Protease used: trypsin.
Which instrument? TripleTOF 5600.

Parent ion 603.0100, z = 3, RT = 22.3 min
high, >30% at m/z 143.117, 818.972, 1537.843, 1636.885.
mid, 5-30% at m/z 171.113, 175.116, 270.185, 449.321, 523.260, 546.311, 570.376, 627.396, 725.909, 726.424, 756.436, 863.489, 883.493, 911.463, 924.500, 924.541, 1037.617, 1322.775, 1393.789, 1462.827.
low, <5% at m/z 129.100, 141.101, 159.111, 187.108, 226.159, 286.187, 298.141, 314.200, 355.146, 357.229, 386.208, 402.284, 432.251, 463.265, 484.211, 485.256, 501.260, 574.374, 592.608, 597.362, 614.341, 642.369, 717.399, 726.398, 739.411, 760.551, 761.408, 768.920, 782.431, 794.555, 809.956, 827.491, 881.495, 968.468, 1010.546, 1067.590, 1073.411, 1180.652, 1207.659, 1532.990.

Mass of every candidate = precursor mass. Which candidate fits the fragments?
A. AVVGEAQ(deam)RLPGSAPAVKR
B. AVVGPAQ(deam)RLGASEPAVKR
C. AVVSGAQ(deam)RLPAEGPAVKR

Candidate C: AVVSGAQ(deam)RLPAEGPAVKR. How many b and y ions does each candidate match? 9 for A, 8 for B and 19 for C.

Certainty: 0.98
Fragment assignments: y1 (175.116) | y3 (402.284) | y5 (570.376) | y6 (627.396) | y6++ (314.200) | y7 (756.436) | y9 (924.541) | y10 (1037.617) | y11++ (597.362) | y12 (1322.775) | y13 (1393.789) | y14++ (725.909) | y15 (1537.843) | y16 (1636.885) | y16++ (818.972) | y16+++ (546.311) | b2 (171.113) | b3 (270.185) | b9 (883.493) | b12 (1180.652) | y2-NH3 (286.187) | y7-NH3 (739.411) | y14-NH3++ (717.399) | y16-H2O++ (809.956) | a2 (143.117) | int VS (187.108) | int PAE (298.141)